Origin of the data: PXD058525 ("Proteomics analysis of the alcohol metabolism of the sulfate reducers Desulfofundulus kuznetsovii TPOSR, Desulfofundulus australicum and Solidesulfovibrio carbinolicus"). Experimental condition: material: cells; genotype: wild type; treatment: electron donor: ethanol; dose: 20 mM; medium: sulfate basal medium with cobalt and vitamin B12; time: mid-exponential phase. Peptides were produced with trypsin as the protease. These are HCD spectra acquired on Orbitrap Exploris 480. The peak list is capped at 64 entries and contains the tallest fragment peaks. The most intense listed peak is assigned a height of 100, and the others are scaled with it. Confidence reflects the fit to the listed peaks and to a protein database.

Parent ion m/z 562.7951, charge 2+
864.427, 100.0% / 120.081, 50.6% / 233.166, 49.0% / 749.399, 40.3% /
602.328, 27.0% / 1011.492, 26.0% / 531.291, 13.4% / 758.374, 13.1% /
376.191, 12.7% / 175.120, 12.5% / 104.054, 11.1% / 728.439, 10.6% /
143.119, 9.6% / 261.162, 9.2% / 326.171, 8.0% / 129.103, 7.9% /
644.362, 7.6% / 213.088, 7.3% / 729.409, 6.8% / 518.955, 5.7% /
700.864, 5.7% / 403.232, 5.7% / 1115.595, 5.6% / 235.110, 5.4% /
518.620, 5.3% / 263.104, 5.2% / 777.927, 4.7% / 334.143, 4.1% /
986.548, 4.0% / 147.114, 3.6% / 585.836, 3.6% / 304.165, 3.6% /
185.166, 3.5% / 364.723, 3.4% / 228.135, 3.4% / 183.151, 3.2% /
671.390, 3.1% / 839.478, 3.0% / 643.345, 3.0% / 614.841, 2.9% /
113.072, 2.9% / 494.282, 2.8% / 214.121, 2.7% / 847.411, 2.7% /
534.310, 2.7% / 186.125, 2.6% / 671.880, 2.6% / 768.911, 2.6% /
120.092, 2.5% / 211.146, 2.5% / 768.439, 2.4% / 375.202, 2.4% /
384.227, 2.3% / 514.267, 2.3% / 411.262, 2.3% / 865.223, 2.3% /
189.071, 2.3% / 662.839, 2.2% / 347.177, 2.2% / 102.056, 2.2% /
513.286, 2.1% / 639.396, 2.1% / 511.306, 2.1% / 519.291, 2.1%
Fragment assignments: 175.120 = y1+; 304.165 = y2+; 403.232 = y3+; 531.291 = y4+; 602.328 = y5+; 749.399 = y6+; 375.202 = y6++; 864.427 = y7+; 1011.492 = y8+; 261.162 = b2+; 376.191 = b3+; 513.286 = y4-H2O+; 514.267 = y4-NH3+; 233.166 = a2+; 228.135 = int(QV); 235.110 = int(FD-CO); 263.104 = int(FD); 334.143 = int(DFA); 102.056 = immonium E; 120.081 = immonium F
Peptide: LFDFAQVER
Confidence in the match: secure, 99%
PTMs: none; Calculated mass: 1123.5662 Da; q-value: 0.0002; Protein match: N-acetyltransferase domain-containing protein (C3Y92_15895, A0A4V0YR56); Neutral mass: 1123.576 Da; Residues the ladder does not order: none
Likely interfering peptide: MPDLIEFAEKHNLK (3+, m/z 562.30): 147.114 = y1+; 511.306 = y4+; 639.396 = y5+; 768.439 = y6+; 839.478 = y7+; 986.548 = y8+; 1115.595 = y9+